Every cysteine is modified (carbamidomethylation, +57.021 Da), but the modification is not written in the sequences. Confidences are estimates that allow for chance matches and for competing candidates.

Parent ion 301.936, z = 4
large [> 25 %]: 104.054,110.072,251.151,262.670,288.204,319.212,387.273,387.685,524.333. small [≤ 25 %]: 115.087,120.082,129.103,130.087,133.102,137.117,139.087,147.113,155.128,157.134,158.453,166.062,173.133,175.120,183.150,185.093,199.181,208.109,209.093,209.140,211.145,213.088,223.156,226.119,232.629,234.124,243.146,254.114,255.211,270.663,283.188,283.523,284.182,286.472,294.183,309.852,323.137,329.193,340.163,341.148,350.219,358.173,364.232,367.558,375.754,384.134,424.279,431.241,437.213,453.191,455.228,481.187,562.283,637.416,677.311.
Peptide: NKDPILHVLR
Est. probability: 99%
Modified residues: none | Cleavages seen: 9 of 9 | Taxon: Homo sapiens | Order not fixed by the main ion series: none
Matched peaks:
ion	m/z
immonium H	110.072
y1	175.120
internal PI-CO	183.150
internal DP-CO	185.093
internal PI	211.145
internal DP	213.088
internal LH-CO	223.156
b2-NH3	226.119
b2	243.146
internal LH	251.151
y4++	262.670
y7+++	283.188
y2	288.204
y5++	319.212
b3-H2O	340.163
b3-NH3	341.148
internal LHV	350.219
b3	358.173
y9+++	364.232
y6++	375.754
y3	387.273
y7++	424.279
b4-H2O	437.213
b4	455.228
y4	524.333
y5	637.416

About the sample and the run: Sample origin: Homo sapiens. Digestion was done with trypsin. Precursor fragmentation: HCD.